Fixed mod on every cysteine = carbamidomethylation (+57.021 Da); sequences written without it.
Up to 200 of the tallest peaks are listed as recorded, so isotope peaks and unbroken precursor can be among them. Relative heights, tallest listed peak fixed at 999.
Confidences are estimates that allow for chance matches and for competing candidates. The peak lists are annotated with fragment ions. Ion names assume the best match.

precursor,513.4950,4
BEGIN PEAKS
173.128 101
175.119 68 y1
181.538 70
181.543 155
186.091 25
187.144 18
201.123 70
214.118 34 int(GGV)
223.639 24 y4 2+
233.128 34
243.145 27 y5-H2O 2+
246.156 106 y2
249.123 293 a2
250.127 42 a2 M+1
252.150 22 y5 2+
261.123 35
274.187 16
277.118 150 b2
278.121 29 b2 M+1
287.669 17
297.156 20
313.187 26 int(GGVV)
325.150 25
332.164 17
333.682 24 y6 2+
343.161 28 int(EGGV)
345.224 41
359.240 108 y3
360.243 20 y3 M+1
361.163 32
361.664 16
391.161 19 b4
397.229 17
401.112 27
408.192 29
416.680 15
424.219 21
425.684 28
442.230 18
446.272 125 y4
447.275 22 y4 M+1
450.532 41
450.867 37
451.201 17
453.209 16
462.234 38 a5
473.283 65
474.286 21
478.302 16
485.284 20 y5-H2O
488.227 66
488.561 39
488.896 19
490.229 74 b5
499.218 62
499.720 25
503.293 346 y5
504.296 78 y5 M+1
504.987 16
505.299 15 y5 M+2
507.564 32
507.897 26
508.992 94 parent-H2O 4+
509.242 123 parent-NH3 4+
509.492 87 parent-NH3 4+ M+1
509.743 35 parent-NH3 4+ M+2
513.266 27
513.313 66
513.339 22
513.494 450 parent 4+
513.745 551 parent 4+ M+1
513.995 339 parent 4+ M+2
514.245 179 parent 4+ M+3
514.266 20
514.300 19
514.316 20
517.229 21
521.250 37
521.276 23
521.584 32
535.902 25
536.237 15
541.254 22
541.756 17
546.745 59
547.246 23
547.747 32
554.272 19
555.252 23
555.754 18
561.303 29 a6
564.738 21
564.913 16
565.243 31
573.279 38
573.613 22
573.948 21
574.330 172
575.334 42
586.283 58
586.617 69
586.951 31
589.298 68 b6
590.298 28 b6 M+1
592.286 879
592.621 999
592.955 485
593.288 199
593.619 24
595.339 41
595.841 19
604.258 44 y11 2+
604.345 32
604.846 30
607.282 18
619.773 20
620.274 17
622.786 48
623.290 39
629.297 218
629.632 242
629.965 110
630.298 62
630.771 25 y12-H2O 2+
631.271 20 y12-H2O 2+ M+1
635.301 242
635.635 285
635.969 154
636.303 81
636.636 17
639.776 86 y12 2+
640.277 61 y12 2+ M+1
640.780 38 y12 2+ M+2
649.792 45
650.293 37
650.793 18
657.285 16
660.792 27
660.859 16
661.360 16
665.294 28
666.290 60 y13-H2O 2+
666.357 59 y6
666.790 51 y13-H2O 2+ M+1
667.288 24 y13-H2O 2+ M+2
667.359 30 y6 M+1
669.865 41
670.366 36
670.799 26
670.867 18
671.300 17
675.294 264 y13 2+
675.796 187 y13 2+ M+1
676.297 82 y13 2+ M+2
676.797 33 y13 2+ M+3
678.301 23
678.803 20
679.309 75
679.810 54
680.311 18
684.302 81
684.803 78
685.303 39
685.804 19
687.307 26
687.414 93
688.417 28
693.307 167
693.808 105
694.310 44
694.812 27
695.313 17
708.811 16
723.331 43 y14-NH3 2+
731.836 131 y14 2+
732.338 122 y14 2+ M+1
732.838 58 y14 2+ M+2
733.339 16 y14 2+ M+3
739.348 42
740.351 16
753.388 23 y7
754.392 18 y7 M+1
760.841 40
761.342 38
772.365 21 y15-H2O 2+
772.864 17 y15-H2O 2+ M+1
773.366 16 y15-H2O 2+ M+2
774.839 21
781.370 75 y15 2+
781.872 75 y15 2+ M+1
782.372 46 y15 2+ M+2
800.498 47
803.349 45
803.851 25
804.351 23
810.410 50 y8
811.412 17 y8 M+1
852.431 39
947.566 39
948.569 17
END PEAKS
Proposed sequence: FEGGVVIAADMLGSYGSLAR with a calcium ion in place of two protons (+37.947 Da); the site is not settled, probability 90%
From protein: Proteasome subunit beta type-4 (PSMB4, P28070)
Protein's organism: Homo sapiens
Neutral mass: 2049.951 Da

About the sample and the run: Source organism: Homo sapiens. Conditions of this sample: treatment: in situ SDA crosslinking with UV; fraction: SEC fraction 7. Protein digestion was performed with trypsin. Measured on Orbitrap Eclipse.